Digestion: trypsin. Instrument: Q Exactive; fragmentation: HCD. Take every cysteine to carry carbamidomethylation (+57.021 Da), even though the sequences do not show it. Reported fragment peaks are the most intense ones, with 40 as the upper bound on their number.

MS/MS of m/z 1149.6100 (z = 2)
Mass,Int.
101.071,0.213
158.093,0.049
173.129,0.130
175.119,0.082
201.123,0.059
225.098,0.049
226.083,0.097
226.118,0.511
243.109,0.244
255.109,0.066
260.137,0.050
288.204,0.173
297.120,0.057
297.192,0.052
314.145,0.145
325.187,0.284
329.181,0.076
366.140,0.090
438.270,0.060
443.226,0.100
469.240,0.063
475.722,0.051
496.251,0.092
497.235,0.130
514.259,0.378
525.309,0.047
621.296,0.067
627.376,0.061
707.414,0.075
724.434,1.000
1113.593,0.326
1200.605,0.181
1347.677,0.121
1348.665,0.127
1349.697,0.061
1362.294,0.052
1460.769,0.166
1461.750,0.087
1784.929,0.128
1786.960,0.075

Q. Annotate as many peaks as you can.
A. 101.071 [Q immonium]; 158.093 [y1-NH3]; 173.129 [a2]; 175.119 [y1]; 201.123 [b2]; 226.118 [int(PQ)]; 243.109 [int(QN)]; 288.204 [y2]; 314.145 [int(QNA)]; 325.187 [int(PQV)]; 329.181 [b3]; 438.270 [int(PQVL)]; 443.226 [b4]; 496.251 [b5-H2O]; 497.235 [b5-NH3]; 514.259 [b5]; 627.376 [y5]; 707.414 [y6-NH3]; 724.434 [y6]; 1113.593 [y9]; 1200.605 [y10]; 1347.677 [y11]; 1460.769 [y12]; 1784.929 [y15]

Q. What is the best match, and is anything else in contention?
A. SIQNAPQVLFSPYEPPLELR
Assignment confidence: very strong

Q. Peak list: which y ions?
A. y1, y2, y5, y6, y9, y10, y11, y12 and y15.